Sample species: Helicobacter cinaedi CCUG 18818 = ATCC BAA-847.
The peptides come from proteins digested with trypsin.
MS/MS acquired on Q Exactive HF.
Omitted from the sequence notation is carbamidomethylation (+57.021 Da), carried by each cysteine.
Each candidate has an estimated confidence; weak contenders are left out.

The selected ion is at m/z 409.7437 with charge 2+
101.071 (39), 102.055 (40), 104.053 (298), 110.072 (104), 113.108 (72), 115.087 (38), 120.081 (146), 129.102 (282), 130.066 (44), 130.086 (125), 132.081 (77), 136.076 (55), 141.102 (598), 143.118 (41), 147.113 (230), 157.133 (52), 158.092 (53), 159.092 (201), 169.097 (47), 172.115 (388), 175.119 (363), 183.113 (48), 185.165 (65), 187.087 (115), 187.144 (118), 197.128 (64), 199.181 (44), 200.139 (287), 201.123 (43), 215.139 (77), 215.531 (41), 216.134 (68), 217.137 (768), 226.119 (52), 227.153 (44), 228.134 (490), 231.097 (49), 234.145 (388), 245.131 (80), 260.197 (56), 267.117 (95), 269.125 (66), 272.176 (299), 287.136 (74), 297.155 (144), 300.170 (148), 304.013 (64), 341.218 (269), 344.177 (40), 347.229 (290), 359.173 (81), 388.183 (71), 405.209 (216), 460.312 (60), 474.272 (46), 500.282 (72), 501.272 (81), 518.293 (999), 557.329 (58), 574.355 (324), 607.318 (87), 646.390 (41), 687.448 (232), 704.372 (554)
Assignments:
mz,ion
147.113,y1 +K
234.145,y2 +S
347.229,y3 +I
460.312,y4 +I
574.355,y5 +N
245.131,b2 +ML
359.173,b3 +N
129.102,y1-H2O
130.086,y1-NH3
216.134,y2-H2O
557.329,y5-NH3
217.137,a2
341.218,internal LNI
104.053,imm M
Top candidate: MLNIISK, probability 0.99
Chemical formula: C36H67N9O10S; Calculated mass: 817.4732 Da; Explained intensity: 31%; Cleavages seen: 5 of 6; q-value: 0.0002; Protein match: ATP synthase subunit delta (atpH, A0AAI8MMW3); Species: Helicobacter cinaedi; Observed mass: 817.473 Da; Residues whose order the peaks leave open: M1-L2